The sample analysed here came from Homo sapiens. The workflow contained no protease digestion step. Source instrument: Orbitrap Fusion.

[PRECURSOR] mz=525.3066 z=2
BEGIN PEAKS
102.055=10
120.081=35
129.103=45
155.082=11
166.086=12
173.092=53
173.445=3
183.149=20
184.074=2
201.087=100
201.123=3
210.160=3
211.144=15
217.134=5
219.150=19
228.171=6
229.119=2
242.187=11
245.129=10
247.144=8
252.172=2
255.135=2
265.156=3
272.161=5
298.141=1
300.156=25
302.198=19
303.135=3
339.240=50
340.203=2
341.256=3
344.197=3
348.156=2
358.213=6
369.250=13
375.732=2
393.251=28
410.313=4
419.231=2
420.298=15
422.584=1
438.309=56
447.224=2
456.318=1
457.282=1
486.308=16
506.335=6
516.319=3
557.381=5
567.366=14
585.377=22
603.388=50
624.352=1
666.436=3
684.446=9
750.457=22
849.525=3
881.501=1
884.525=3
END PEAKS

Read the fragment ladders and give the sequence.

At charge 2+, a precursor m/z of 525.3066 gives a neutral mass of 1048.599 Da.

y ladder from the C-terminus, baseline water + proton = 19.018:
y1 166.086: +147.068 = F
y2 265.156: +99.070 = V
y3 393.251: +128.095 = K
y4 506.335: +113.084 = L/I
y5 603.388: +97.053 = P
y6 750.457: +147.069 = F
y7 849.525: +99.068 = V
MH+ exceeds the last y ion by 200.08, corresponding to a gap (could be A + E, or C + P, in either order)

We read the b series from the N-terminus, starting from a proton (1.007):
b2 201.087: +200.080 = a gap (could be A + E, or C + P, in either order)
b3 300.156: +99.069 = V
b4 447.224: +147.068 = F
b ion 884.525: +437.301 = an open gap
Step from the final b ion to the whole peptide (MH+ - H2O): 147.07 = F

Reading, N- to C-terminus: [200.080 Da]VFPLKVF (unresolved stretches are given as masses). Read L as L or I.

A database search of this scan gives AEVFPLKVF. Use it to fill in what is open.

200.080 = AE (calculated 200.080)
Its calculated mass is 1048.596 Da, and the precursor gives 1048.599.

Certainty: 99%
Peak assignments:
- 102.06: E immonium
- 120.08: F immonium
- 166.09: y1+
- 173.09: a2+
- 183.15: internal-PL-CO
- 201.09: b2+
- 201.12: internal-EV-CO
- 211.14: internal-PL
- 217.13: internal-FP-CO
- 228.17: internal-KV
- 229.12: internal-EV
- 242.19: internal-LK
- 245.13: internal-FP
- 247.14: y2-H2O+
- 265.16: y2+
- 272.16: a3+
- 300.16: b3+
- 302.20: y5++
- 339.24: internal-PLK
- 341.26: internal-LKV
- 344.20: internal-VFP
- 358.21: internal-FPL
- 375.73: y6++
- 393.25: y3+
- 419.23: a4+
- 438.31: internal-PLKV
- 447.22: b4+
- 457.28: internal-VFPL
- 486.31: internal-FPLK
- 506.34: y4+
- 603.39: y5+
- 750.46: y6+
- 849.53: y7+
- 884.53: b8+